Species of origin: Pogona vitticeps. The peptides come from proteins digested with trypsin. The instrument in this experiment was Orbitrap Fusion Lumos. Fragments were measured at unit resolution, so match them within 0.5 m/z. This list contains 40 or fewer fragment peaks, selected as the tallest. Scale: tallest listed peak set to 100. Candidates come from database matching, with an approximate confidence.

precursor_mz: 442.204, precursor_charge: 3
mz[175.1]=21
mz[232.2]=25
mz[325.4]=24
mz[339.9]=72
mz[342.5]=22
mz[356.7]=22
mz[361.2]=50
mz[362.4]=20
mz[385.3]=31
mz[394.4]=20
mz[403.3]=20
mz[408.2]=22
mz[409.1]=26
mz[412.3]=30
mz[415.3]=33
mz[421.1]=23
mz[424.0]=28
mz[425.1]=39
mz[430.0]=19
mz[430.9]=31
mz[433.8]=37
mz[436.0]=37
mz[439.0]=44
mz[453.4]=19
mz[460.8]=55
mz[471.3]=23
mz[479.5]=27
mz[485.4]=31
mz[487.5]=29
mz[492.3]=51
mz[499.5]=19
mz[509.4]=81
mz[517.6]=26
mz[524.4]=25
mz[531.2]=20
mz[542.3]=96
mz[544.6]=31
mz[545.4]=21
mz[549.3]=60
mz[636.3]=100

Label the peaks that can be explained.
{"175.1": "y1", "232.2": "y2", "361.2": "y3", "492.3": "y4", "549.3": "y5", "636.3": "y6", "471.3": "b4", "542.3": "b5", "531.2": "y5-H2O", "453.4": "b4-H2O", "524.4": "b5-H2O", "408.2": "b8-H2O^2"}

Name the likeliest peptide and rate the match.
  KNVEAM[Oxidation]SGMEGR | high

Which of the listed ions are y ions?
y1, y2, y3, y4, y5 and y6.

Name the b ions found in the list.
b4 and b5.